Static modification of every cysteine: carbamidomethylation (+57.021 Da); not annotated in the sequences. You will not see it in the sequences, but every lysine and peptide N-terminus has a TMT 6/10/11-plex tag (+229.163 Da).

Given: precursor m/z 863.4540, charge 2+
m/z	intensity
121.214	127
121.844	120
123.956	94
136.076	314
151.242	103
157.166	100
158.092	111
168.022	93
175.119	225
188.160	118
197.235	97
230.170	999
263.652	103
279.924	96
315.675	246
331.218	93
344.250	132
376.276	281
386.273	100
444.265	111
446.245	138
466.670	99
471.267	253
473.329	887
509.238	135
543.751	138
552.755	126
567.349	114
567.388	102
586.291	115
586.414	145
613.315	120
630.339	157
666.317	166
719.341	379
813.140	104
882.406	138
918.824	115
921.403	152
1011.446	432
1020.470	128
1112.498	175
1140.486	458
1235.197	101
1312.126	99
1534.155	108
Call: SEGSEYEEIPK [0.70]; else SEGSEYEELPK [0.30]
Peak assignments (first sequence):
Imm-Y: 136.076
intact tag: 230.170
y1: 376.276
b2: 446.245
y2: 473.329
y3: 586.414
b5: 719.341
b6: 882.406
b7: 1011.446
a8: 1112.498
b8: 1140.486

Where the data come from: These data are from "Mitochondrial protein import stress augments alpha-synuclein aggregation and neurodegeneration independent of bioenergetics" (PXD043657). Organism: Mus musculus. Sample conditions: material: spinal cord, Triton X-100 insoluble fraction; extract: 0.5% Triton X-100 insoluble fraction. Proteolytic enzyme: trypsin. Acquisition was done on Orbitrap Fusion Lumos.